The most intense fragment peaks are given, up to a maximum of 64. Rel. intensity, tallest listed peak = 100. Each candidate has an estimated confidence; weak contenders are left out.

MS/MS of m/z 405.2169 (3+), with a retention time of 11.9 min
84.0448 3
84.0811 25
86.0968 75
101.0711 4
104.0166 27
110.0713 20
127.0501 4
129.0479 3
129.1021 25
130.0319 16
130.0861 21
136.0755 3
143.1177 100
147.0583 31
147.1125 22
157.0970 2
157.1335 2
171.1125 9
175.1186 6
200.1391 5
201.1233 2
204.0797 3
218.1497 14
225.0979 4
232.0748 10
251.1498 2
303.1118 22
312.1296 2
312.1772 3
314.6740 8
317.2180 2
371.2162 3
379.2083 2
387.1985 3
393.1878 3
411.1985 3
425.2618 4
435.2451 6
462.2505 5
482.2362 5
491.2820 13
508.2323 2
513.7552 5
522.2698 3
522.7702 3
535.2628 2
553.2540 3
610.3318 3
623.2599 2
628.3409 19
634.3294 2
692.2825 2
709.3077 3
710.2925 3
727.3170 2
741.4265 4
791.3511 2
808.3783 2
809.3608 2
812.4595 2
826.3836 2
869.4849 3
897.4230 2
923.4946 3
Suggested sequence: GLC(pam)GAIHSSVAK, probable, 90%
PTMs: propionamide on C3
Molecular formula: C51H88N16O16S
Mass error: +0.3 ppm
Intensity explained: 74%
Bond coverage: 9 of 11
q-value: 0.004
Precursor neutral mass: 1212.629 Da
Fragment annotation: 143.1177 -> a2, 86.0968 -> Imm-L/I, 84.0811 -> Imm-K-NH3, 129.1021 -> y1-H2O, 303.1118 -> int C(pam)GA, 147.1125 -> y1, 130.0861 -> y1-NH3, 110.0713 -> Imm-H, 628.3409 -> y6, 218.1497 -> y2, 491.2820 -> y5, 232.0748 -> int C(pam)G, 171.1125 -> b2, 314.6740 -> y6++, 435.2451 -> y9++, 200.1391 -> y2-H2O, 513.7552 -> y10-NH3++, 741.4265 -> y7, 225.0979 -> int HS, 522.7702 -> y10++ 13C, 610.3318 -> y6-H2O, 371.2162 -> y7++, 522.2698 -> y10++, 869.4849 -> y9, 411.1985 -> int HSSV, 204.0797 -> int C(pam)G-CO, 251.1498 -> int IH, 379.2083 -> int GAIH, 812.4595 -> y8, 317.2180 -> y3, 897.4230 -> b9, 312.1296 -> int HSS, 201.1233 -> y2-NH3

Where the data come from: Sampled organism(s): Mus musculus. Conditions of this sample: genotype: wild type; treatment: IgG control pull-down. Cleavage enzyme: trypsin. How were the spectra acquired? On Q Exactive, using HCD.